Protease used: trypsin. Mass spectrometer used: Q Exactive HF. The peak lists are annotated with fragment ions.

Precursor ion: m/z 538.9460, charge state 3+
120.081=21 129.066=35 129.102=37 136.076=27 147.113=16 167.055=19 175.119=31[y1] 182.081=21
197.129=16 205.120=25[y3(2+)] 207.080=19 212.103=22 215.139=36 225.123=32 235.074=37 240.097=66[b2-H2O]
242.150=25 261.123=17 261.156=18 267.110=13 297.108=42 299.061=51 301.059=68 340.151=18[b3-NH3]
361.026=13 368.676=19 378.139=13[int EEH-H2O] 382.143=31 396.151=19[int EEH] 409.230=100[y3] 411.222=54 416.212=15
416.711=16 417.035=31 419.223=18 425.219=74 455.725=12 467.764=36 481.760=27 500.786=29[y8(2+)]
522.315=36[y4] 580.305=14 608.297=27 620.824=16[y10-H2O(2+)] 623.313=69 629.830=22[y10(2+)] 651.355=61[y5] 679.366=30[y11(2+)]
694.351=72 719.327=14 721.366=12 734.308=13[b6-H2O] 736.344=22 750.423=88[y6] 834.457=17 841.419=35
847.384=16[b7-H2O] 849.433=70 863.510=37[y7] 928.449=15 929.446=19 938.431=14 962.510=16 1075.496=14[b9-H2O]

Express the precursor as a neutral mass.
With 1.00728 as the proton mass, (m/z − 1.00728) × 3 = 1613.816 Da.

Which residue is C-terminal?
Residue: arginine (R).

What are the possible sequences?
EQVEEHIVELPHR [very strong, 99%]

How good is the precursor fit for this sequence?
Error 0.0 ppm vs. calculated m/z 538.9460.

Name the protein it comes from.
Catabolite control protein A (BATR1942_12680, A0ABM5M003), residues 313 to 325.